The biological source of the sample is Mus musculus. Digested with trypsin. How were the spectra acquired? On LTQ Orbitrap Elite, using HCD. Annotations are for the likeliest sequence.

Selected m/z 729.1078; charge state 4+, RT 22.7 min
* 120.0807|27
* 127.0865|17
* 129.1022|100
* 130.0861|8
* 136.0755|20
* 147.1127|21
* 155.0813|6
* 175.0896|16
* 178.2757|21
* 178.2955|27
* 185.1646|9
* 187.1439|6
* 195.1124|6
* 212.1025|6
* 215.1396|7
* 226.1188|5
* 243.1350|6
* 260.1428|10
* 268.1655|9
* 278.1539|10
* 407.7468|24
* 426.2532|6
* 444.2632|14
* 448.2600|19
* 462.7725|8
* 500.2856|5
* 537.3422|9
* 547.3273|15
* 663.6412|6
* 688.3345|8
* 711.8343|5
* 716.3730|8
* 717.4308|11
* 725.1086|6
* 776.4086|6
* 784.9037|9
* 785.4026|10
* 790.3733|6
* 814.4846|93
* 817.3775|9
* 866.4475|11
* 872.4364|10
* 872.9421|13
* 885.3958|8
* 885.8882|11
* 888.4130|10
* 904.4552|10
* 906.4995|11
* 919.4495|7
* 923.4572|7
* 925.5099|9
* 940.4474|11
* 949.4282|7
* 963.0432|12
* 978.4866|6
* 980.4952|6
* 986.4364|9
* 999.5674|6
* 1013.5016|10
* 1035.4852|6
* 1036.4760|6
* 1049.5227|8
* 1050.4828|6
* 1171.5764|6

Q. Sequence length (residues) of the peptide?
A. Number of residues: 25.

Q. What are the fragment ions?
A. [(147.1127, "y1"), (278.1539, "y2"), (448.2600, "y4"), (547.3273, "y5"), (717.4308, "y7"), (814.4846, "y8"), (407.7468, "y8++"), (716.3730, "y13++"), (784.9037, "y14++"), (866.4475, "y15++"), (1013.5016, "y17++"), (904.4552, "y23+++"), (444.2632, "b4"), (688.3345, "b6"), (817.3775, "b7"), (888.4130, "b8"), (1035.4852, "b9"), (986.4364, "b16++"), (1050.4828, "b17++"), (129.1022, "y1-H2O"), (130.0861, "y1-NH3"), (260.1428, "y2-H2O"), (925.5099, "y9-NH3"), (426.2532, "b4-H2O"), (175.0896, "a2"), (127.0865, "internal-PG-CO"), (155.0813, "internal-PG"), (215.1396, "internal-LE-CO"), (226.1188, "internal-QP"), (243.1350, "internal-LE"), (268.1655, "internal-PGI"), (537.3422, "internal-PGIVGL"), (120.0807, "imm. F"), (136.0755, "imm. Y"), (785.4026, "y14++ iso1")]

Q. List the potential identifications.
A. AMKLEDEAFFYHSNC[Carbamidomethyl]KQPGIVGLMK (confidence 99%)

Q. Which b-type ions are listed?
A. b4, b6, b7, b8, b9, b16 and b17.